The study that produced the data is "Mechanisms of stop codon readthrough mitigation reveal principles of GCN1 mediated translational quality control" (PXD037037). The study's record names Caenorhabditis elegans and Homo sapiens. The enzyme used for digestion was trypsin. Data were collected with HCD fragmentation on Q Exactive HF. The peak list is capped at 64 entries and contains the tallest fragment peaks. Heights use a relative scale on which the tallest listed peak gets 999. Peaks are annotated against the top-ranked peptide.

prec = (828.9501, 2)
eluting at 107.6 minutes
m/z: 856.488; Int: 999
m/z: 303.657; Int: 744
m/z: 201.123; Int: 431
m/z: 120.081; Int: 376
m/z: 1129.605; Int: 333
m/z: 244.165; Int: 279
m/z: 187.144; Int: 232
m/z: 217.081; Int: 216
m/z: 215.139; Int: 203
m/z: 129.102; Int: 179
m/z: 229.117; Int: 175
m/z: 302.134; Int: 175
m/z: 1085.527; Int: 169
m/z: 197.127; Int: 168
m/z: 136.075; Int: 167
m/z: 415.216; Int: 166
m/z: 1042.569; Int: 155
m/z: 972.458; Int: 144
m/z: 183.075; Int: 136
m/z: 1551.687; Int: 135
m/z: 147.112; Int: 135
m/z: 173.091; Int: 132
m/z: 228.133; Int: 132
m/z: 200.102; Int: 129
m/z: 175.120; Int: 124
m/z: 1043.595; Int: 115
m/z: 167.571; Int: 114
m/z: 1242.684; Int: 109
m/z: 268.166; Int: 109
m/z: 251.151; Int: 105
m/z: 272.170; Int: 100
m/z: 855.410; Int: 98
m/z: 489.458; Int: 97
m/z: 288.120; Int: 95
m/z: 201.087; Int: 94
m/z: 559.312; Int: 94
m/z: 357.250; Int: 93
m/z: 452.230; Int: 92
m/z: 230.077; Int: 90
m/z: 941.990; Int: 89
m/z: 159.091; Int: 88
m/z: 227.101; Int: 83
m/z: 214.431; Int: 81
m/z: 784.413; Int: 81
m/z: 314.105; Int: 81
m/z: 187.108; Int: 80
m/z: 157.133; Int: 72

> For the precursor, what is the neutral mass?
It comes to 1655.886 Da, via (m/z − 1.00728) × 2.

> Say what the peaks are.
y1 +R at 175.120, y2 +P at 272.170, y5 +LSS at 559.312, y8 +PSI at 856.488, y9 +W at 1042.569, y10 +S at 1129.605, y11 +L at 1242.684, b2 +IT at 215.139, b4 +AE at 415.216, b2-H2O at 197.127, b3-H2O at 268.166, a2 at 187.144, int. TAE at 302.134, Imm-W at 159.091

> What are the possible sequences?
ITAELSWPSILSSPR - 99%

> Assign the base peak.
The peak at m/z 856.488 belongs to y8, i.e. the last 8 residues (PSILSSPR), charge 1+.